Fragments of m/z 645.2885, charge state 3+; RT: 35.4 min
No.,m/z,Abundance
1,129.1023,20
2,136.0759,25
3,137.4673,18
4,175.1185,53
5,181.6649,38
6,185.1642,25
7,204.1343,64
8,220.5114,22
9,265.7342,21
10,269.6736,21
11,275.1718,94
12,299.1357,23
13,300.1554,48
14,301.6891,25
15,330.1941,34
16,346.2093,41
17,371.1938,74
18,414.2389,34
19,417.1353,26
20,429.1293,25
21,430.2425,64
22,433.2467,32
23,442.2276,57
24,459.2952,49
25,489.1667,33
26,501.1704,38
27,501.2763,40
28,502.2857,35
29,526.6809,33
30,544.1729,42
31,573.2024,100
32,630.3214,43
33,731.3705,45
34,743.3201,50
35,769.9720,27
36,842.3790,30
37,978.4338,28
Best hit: SQHMSTAVNSC(cam)TEAPASR
Probability correct: 90%
Theoretical neutral mass: 1932.8418 Da
Explained intensity: 24%
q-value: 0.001
Protein: carbonic anhydrase (Rv3273, P96878)
Protein positions: 6-23
Taxon: Mycobacterium tuberculosis
Order not fixed by the main ion series: S1-A7, S10-C11, P15-S17
Fragment assignments:
* 430.2425 = y4
* 175.1185 = y1
* 743.3201 = b7
* 731.3705 = y7
* 630.3214 = y6
* 501.2763 = y5
* 842.3790 = b8
* 978.4338 = y9

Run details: The sample originates from Mycobacterium tuberculosis H37Rv. Digestion: trypsin. The mass spectrometer used for acquisition was Orbitrap Eclipse.